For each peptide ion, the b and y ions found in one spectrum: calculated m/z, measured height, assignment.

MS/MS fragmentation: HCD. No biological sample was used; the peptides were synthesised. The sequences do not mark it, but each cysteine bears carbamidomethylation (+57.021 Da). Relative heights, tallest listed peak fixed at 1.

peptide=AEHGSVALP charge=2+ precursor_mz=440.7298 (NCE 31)
116.071,1.00 = y1
652.305,0.58 = b7
581.268,0.17 = b6
765.389,0.12 = b8
338.146,0.09 = b3
229.155,0.09 = y2

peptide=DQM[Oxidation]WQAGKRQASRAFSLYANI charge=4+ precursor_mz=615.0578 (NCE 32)
659.995,1.00 = b17+++
132.102,0.56 = y1
714.350,0.55 = b18+++
989.489,0.51 = b17++
244.093,0.44 = b2
622.301,0.30 = b16+++
738.029,0.29 = b19+++
391.128,0.22 = b3
738.713,0.18 = y19+++
246.145,0.18 = y2
776.043,0.17 = b20+++
1071.021,0.13 = b18++
932.947,0.11 = b16++
1106.539,0.10 = b19++
1107.565,0.09 = y19++
623.293,0.07 = b10++
577.208,0.03 = b4
559.264,0.03 = b9++
317.182,0.02 = y3

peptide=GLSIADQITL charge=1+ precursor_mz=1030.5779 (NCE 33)
258.145,1.00 = b3
442.266,0.41 = b5
685.352,0.41 = b7
371.229,0.36 = b4
557.293,0.33 = b6
171.113,0.31 = b2
233.150,0.25 = y2
798.436,0.16 = b8
346.234,0.07 = y3
474.292,0.05 = y4
899.483,0.02 = b9
132.102,0.02 = y1

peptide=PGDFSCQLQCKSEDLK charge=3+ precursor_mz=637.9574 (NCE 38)
147.113,1.00 = y1
270.108,0.86 = b3
260.197,0.83 = y2
155.081,0.40 = b2
591.298,0.36 = y5
879.424,0.31 = y7
748.348,0.30 = y12++
417.177,0.22 = b4
375.224,0.16 = y3
1120.567,0.16 = y9
1007.483,0.15 = y8
792.298,0.12 = b7
504.209,0.10 = b5
719.393,0.10 = y6
821.882,0.09 = y13++
664.240,0.09 = b6

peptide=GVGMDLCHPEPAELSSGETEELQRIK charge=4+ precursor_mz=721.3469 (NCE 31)
909.430,1.00 = y24+++
157.097,0.50 = b2
1007.010,0.39 = y18++
214.119,0.33 = b3
846.743,0.30 = y22+++
893.963,0.24 = y16++
717.362,0.18 = y19+++
688.854,0.14 = y12++
645.338,0.11 = y11++
508.790,0.10 = y8++
808.401,0.10 = y21+++
745.396,0.09 = y13++
786.483,0.09 = y6
1016.573,0.09 = y8
770.706,0.09 = y20+++
1202.638,0.09 = y10
890.423,0.08 = y23+++
657.441,0.08 = y5
544.357,0.08 = y4
1075.540,0.08 = y19++
1376.702,0.08 = y12
915.526,0.08 = y7
416.298,0.08 = y3
601.822,0.07 = y10++
1289.670,0.07 = y11
147.113,0.07 = y1
596.311,0.06 = y16+++
809.918,0.06 = y14++
260.197,0.04 = y2
845.436,0.03 = y15++
958.484,0.03 = y17++
393.745,0.03 = y6++
1155.555,0.03 = y20++
1145.616,0.03 = y9
573.312,0.02 = y9++
753.839,0.02 = b14++
671.676,0.02 = y18+++
458.267,0.02 = y7++
329.224,0.02 = y5++
1489.786,0.02 = y13
345.159,0.02 = b4
1234.041,0.01 = b23++
1096.455,0.01 = b10
460.186,0.01 = b5

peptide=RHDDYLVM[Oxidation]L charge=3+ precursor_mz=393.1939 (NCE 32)
687.284,1.00 = b5
800.369,0.77 = b6
524.221,0.60 = b4
262.614,0.32 = b4++
344.146,0.20 = b5++
132.102,0.20 = y1
147.587,0.13 = b2++
294.167,0.10 = b2
409.194,0.08 = b3
899.437,0.07 = b7
205.101,0.07 = b3++
400.688,0.07 = b6++
279.137,0.05 = y2

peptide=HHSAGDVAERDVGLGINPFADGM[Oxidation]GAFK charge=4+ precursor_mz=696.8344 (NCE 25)
751.361,1.00 = b15++
864.924,0.88 = b17++
528.745,0.74 = y10++
807.903,0.53 = b16++
808.393,0.44 = y24+++
812.361,0.36 = y8
722.850,0.27 = b14++
1056.482,0.27 = y10
741.324,0.21 = y7
666.308,0.16 = b13++
585.766,0.16 = y11++
275.125,0.13 = b2
959.429,0.12 = y9
626.297,0.10 = y6
637.797,0.09 = b12++
501.243,0.07 = b15+++
609.303,0.07 = b18+++
576.952,0.05 = b17+++
294.181,0.04 = y2
605.243,0.03 = b6
1170.525,0.03 = y11
538.938,0.03 = b16+++
147.113,0.03 = y1
588.263,0.02 = b11++
422.240,0.02 = y4
482.236,0.02 = b14+++
658.326,0.02 = b19+++
704.311,0.02 = b7
480.218,0.01 = y9++
352.659,0.01 = b7++
388.178,0.01 = b8++
362.157,0.01 = b3
303.125,0.01 = b6++
444.541,0.01 = b13+++
433.194,0.01 = b4
727.365,0.01 = y21+++
986.985,0.01 = b19++
682.005,0.01 = b20+++
530.750,0.01 = b10++
183.113,0.01 = y3++
365.218,0.01 = y3
642.308,0.01 = y12++
406.684,0.01 = y8++

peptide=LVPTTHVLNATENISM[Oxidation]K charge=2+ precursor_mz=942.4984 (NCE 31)
836.422,1.00 = y15++
381.180,0.34 = y3
1136.562,0.30 = y10
649.367,0.28 = b6
1023.478,0.18 = y9
748.435,0.18 = b7
294.148,0.17 = y2
737.372,0.16 = y13++
213.160,0.16 = b2
795.928,0.14 = b15++
1235.630,0.12 = y11
686.848,0.11 = y12++
608.307,0.10 = y5
838.398,0.09 = y7
909.435,0.09 = y8
147.113,0.09 = y1
1372.689,0.09 = y12
494.264,0.07 = y4
861.519,0.06 = b8
411.260,0.04 = b4
1671.837,0.03 = y15
1390.733,0.03 = b13
1276.690,0.02 = b12

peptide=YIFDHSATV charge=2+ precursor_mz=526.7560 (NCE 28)
776.357,1.00 = y7
277.155,0.32 = b2
118.086,0.25 = y1
219.134,0.24 = y2
834.378,0.18 = b7
935.426,0.16 = b8
889.441,0.13 = y8
514.262,0.12 = y5
629.289,0.08 = y6
763.341,0.06 = b6
676.309,0.04 = b5
110.071,0.03 = immonium H
468.217,0.03 = b8++
417.693,0.02 = b7++
388.682,0.01 = y7++
539.250,0.01 = b4
424.223,0.01 = b3
377.203,0.01 = y4

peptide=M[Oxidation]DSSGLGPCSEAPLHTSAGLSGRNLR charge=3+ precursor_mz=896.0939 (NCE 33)
1040.521,1.00 = y20++
1012.011,0.58 = y19++
739.913,0.39 = y14++
775.432,0.31 = y15++
1125.574,0.24 = y22++
883.469,0.22 = y17++
263.070,0.21 = b2
175.119,0.19 = y1
1212.606,0.16 = y24++
963.484,0.11 = y18++
1097.063,0.10 = y21++
839.953,0.10 = y16++
515.791,0.10 = y10++
350.102,0.09 = b3
634.845,0.09 = y12++

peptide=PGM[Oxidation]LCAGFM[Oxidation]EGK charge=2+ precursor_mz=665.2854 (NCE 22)
915.370,1.00 = y8
302.117,0.84 = b3
755.339,0.79 = y7
684.302,0.71 = y6
1028.454,0.71 = y9
415.201,0.70 = b4
204.134,0.57 = y2
646.269,0.50 = b6
575.232,0.47 = b5
1126.437,0.39 = b10
588.248,0.39 = y10++
147.113,0.31 = y1
480.212,0.26 = y4
155.081,0.21 = b2
627.281,0.21 = y5
616.759,0.19 = y11++